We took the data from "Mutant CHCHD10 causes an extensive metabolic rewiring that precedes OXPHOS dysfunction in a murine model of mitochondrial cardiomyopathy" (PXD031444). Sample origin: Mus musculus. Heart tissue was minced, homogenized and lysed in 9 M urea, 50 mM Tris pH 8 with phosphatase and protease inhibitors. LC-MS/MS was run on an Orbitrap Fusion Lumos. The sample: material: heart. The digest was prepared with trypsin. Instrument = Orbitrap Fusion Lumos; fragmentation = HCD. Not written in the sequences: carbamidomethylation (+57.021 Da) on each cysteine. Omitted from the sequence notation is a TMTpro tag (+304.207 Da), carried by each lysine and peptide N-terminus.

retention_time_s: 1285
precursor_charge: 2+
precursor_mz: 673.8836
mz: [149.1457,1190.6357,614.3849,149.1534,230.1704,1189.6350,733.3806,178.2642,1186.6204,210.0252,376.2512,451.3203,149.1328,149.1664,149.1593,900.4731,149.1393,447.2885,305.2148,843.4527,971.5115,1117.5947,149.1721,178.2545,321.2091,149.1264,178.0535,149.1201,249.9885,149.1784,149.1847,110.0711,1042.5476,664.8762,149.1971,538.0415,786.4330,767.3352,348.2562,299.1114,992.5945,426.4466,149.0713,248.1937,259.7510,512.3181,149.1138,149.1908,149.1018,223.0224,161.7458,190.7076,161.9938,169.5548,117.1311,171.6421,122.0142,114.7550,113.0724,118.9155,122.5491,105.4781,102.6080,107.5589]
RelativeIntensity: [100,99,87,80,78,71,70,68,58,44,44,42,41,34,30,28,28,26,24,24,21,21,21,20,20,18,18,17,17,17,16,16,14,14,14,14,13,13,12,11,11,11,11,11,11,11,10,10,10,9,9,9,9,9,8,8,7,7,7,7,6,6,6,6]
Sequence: AAGGGN(+0.98)YK (0.99)
Modified residues: deamidation on N6
Molecular formula: C47[13C]14H97N11[15N]4O18
Precursor mass error: +2.9 ppm
Explained intensity: 25%
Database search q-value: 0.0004
From protein: ATP-dependent RNA helicase DDX1 (Ddx1, Q91VR5)
Position in protein: 695-702
Organism: Mus musculus
Measured neutral mass: 1345.753 Da
Labelled peaks:
  451.3203 y1
  614.3849 y2
  786.4330 y4
  843.4527 y5
  900.4731 y6
  971.5115 y7
  376.2512 b1
  447.2885 b2
  733.3806 b6
  348.2562 a1
  664.8762 p-H2O++
  305.2148 whole tag